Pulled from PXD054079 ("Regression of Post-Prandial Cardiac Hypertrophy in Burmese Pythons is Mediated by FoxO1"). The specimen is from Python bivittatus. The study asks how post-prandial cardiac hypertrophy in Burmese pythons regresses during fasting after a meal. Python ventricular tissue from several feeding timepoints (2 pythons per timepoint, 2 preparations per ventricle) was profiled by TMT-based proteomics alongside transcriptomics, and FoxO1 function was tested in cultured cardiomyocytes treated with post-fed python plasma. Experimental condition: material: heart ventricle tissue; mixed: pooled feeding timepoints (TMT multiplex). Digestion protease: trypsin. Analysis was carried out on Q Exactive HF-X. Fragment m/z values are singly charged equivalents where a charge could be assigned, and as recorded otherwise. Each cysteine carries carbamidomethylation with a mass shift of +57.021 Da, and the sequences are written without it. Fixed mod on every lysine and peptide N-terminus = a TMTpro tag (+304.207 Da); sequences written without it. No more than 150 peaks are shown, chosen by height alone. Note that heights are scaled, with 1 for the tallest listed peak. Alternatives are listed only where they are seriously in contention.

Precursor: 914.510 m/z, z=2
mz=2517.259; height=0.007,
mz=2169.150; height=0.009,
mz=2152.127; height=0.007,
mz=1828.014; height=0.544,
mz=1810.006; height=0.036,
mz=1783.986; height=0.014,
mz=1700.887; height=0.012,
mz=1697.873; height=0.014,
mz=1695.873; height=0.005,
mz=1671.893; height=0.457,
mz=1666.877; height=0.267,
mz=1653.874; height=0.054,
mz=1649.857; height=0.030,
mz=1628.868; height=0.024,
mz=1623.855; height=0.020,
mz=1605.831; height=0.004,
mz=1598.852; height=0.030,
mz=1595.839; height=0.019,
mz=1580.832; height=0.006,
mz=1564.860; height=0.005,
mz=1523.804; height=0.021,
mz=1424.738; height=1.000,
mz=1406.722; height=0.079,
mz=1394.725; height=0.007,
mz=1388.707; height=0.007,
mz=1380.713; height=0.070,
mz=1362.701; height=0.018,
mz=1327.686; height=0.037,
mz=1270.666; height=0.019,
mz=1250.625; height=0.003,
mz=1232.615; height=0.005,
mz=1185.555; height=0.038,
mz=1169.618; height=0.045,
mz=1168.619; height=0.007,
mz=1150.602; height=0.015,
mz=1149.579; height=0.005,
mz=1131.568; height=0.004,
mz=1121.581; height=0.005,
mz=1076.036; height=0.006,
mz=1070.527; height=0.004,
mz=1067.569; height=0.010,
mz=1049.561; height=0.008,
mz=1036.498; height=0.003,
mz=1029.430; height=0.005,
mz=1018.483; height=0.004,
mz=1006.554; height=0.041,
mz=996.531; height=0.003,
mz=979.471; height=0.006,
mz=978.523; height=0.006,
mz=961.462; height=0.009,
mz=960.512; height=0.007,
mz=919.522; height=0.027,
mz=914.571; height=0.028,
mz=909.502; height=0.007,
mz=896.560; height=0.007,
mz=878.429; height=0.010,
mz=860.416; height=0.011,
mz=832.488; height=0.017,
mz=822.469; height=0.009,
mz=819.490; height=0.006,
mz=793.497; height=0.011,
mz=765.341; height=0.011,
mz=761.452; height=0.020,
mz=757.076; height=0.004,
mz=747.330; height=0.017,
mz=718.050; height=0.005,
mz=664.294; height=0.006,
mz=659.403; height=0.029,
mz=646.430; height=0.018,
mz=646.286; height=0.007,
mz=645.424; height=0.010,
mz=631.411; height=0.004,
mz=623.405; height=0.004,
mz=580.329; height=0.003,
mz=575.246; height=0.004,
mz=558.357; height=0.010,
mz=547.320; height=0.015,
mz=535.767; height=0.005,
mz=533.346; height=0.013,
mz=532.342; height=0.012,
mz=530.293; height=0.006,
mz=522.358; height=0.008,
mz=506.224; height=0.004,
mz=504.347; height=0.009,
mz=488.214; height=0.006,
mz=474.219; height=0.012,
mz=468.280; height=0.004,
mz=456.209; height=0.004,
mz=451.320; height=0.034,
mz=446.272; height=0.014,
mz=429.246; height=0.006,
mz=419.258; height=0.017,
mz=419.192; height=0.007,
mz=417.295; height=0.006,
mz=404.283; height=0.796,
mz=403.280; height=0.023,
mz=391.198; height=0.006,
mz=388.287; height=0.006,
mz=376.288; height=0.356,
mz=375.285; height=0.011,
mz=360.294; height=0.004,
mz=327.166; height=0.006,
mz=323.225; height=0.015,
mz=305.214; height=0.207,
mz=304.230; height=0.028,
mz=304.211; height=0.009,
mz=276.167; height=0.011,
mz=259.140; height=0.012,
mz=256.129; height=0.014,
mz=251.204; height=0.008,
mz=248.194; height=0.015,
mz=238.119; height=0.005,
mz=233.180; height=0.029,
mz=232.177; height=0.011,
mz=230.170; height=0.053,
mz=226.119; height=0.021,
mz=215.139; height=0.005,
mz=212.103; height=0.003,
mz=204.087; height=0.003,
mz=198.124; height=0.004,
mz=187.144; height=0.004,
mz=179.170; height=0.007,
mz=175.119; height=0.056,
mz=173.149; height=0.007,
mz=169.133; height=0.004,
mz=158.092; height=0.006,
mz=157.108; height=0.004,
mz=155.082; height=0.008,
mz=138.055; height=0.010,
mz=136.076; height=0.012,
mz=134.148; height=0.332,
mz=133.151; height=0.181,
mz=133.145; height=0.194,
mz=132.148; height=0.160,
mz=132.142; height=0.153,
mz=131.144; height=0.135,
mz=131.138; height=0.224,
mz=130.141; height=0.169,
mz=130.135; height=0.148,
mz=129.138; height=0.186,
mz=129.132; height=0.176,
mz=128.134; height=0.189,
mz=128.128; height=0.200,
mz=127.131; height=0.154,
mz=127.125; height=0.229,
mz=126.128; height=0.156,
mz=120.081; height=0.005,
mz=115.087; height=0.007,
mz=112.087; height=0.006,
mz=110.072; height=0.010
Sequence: VPGTYSSATLTGLTR (prob. 0.99)
Modifications: only the fixed ones | Formula: C74[13C]7H135N19[15N]2O26 | Intensity explained: 78% | Cleavages seen: 13 of 14 | Protein: Fibronectin (FN1, A0A9F5IAW4) | Protein's organism: Python bivittatus | Observed mass: 1827.005 Da
Ion assignments:
175.119  y1
276.167  y2
446.272  y4
547.320  y5
761.452  y7
832.488  y8
919.522  y9
1006.554  y10
1169.618  y11
1270.666  y12
1327.686  y13
1424.738  y14
404.283  b1
558.357  b3
659.403  b4
822.469  b5
909.502  b6
996.531  b7
1067.569  b8
1168.619  b9
157.108  y1-H2O
158.092  y1-NH3
259.140  y2-NH3
429.246  y4-NH3
530.293  y5-NH3
1406.722  y14-H2O
978.523  b7-H2O
1049.561  b8-H2O
1150.602  b9-H2O
376.288  a1
631.411  a4
1828.014  precursor
155.082  int(PG)
187.144  int(TL-CO)
215.139  int(TL)
238.119  int(PGT-H2O)
256.129  int(PGT)
419.192  int(PGTY)
506.224  int(PGTYS)
112.087  immonium R-NH3
136.076  immonium Y
305.214  cleaved tag
126.128  reporter ion
127.125  reporter ion
127.131  reporter ion
128.128  reporter ion
128.134  reporter ion
129.132  reporter ion
129.138  reporter ion
130.135  reporter ion
130.141  reporter ion
131.138  reporter ion
131.144  reporter ion
132.142  reporter ion
132.148  reporter ion
133.145  reporter ion
133.151  reporter ion
134.148  reporter ion